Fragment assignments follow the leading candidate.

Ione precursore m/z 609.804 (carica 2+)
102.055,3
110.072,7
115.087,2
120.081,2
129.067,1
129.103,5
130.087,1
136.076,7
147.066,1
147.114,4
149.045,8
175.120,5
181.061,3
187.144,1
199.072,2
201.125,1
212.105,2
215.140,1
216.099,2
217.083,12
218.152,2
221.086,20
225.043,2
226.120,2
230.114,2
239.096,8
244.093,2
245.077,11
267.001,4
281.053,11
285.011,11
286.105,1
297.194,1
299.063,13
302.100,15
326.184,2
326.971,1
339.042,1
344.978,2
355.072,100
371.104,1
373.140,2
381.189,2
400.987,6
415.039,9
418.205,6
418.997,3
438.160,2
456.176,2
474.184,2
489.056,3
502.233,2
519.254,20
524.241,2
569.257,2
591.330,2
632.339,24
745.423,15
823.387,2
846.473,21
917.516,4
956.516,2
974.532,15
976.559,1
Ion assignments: y1 +R 175.12, y4 +GGE 418.21, y5 +T 519.25, y6 +I 632.34, y7 +L 745.42, y8 +T 846.47, y9 +A 917.52, y10 +G 974.53, b2 +N(+0.98)E 245.08, b3 +G 302.10, b4 +A 373.14, b5 +T 474.18, y5-NH3 502.23, y10-H2O 956.52, b5-H2O 456.18, b6-H2O 569.26, a2 217.08, internal-GAT-H2O 212.11, internal-TGG 216.10, internal-GAT 230.11, internal-GGE 244.09, immonium E 102.06
What it could be: {"N(+0.98)EGATLITGGER": "98%"}
Elemental formula: C49H83N15O21
Theoretical neutral mass: 1217.5888 Da
Intensity explained: 39%
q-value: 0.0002
Taxon: Saccharomyces cerevisiae

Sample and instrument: The sample was sourced from Saccharomyces cerevisiae. The sample: material: mitochondria; genotype: fmp40 deletion; method: Orbitrap Exploris 480, DDA positive mode. Proteolysis: trypsin. Fragmentation was done with HCD.